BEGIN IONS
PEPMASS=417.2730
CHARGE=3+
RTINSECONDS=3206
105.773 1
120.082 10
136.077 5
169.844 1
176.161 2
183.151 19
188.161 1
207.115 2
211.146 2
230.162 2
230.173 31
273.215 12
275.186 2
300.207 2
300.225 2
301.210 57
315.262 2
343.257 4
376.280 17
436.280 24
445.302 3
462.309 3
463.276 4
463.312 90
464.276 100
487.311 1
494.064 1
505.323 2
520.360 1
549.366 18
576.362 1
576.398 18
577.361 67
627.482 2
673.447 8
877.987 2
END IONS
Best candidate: [TMT6plex]-AYIPISK[TMT6plex], 0.99
Molecular formula: C54[13C]8H102N10[15N]2O14; Calculated monoisotopic mass: 1248.7848 Da; Matched intensity: 90%; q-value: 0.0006
Peak assignments: {"immonium Y": 136.08, "internal IP-CO": 183.15, "internal IP": 211.15, "cleaved tag": 230.17, "a1": 273.22, "b1": 301.21, "y1": 376.28, "a2": 436.28, "y2-H2O": 445.30, "y2": 463.31, "b2": 464.28, "a3": 549.37, "y3": 576.40, "b3": 577.36, "y4": 673.45}

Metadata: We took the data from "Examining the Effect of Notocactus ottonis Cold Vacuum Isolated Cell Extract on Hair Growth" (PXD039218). Recorded for this sample: organism: Mus musculus; material: skin; treatment: vehicle (propylene glycol, ethanol, water); time: 1 week; fraction: 4. For digestion, trypsin was used. Acquired on Q Exactive with HCD.